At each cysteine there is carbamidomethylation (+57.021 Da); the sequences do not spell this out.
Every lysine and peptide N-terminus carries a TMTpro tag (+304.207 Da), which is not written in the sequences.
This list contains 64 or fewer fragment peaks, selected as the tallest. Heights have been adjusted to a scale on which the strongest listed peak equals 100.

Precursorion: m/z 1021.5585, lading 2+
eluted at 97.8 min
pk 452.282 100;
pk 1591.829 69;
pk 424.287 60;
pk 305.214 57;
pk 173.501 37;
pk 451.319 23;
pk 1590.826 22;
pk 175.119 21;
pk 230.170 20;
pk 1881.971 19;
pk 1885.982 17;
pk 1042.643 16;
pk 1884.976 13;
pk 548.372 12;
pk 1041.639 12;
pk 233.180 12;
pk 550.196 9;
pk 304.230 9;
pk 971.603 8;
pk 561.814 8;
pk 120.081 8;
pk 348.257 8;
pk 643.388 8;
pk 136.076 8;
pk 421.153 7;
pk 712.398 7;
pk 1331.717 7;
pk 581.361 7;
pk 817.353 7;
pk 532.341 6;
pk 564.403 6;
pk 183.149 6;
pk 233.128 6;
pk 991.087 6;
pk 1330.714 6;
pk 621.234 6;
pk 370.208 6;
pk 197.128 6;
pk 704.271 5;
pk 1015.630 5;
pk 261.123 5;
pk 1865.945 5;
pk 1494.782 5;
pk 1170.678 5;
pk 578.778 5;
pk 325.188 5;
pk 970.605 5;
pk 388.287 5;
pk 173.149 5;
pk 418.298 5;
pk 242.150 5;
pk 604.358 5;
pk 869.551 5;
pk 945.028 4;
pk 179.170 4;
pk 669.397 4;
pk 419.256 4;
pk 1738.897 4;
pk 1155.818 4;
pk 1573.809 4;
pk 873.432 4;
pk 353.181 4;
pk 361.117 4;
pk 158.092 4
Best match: FPYCEATLLQQLVR (prob. 99%)
Molecular formula: C87[13C]7H149N21[15N]2O25S
Theoretical neutral mass: 2041.0991 Da
Bonds covered: 8 of 13
Measured neutral mass: 2041.102 Da
Peaks accounted for:
pk 452.282 100 b(1)+;
pk 1591.829 69 unassigned;
pk 424.287 60 a(1)+;
pk 305.214 57 tag ion;
pk 173.501 37 unassigned;
pk 451.319 23 unassigned;
pk 1590.826 22 y(13)+;
pk 175.119 21 y(1)+;
pk 230.170 20 unassigned;
pk 1881.971 19 unassigned;
pk 1885.982 17 unassigned;
pk 1042.643 16 unassigned;
pk 1884.976 13 unassigned;
pk 548.372 12 unassigned;
pk 1041.639 12 y(9)+;
pk 233.180 12 unassigned;
pk 550.196 9 PYCE internal;
pk 304.230 9 unassigned;
pk 971.603 8 unassigned;
pk 561.814 8 unassigned;
pk 120.081 8 immonium F;
pk 348.257 8 unassigned;
pk 643.388 8 y(5)+;
pk 136.076 8 immonium Y;
pk 421.153 7 PYC internal;
pk 712.398 7 b(3)+;
pk 1331.717 7 y(11)+ iso1;
pk 581.361 7 unassigned;
pk 817.353 7 unassigned;
pk 532.341 6 unassigned;
pk 564.403 6 unassigned;
pk 183.149 6 unassigned;
pk 233.128 6 unassigned;
pk 991.087 6 unassigned;
pk 1330.714 6 y(11)+;
pk 621.234 6 PYCEA internal;
pk 370.208 6 LQQ internal;
pk 197.128 6 unassigned;
pk 704.271 5 unassigned;
pk 1015.630 5 unassigned;
pk 261.123 5 unassigned;
pk 1865.945 5 unassigned;
pk 1494.782 5 unassigned;
pk 1170.678 5 y(10)+;
pk 578.778 5 unassigned;
pk 325.188 5 unassigned;
pk 970.605 5 y(8)+;
pk 388.287 5 unassigned;
pk 173.149 5 unassigned;
pk 418.298 5 unassigned;
pk 242.150 5 unassigned;
pk 604.358 5 unassigned;
pk 869.551 5 y(7)+;
pk 945.028 4 unassigned;
pk 179.170 4 unassigned;
pk 669.397 4 unassigned;
pk 419.256 4 unassigned;
pk 1738.897 4 unassigned;
pk 1155.818 4 unassigned;
pk 1573.809 4 y(13)-NH3+;
pk 873.432 4 unassigned;
pk 353.181 4 unassigned;
pk 361.117 4 CEA internal;
pk 158.092 4 y(1)-NH3+

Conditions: Organism of origin: Rattus norvegicus. Recorded for this sample: material: whole brain. The peptides result from digestion with trypsin. Run on Orbitrap Fusion, fragmented with HCD.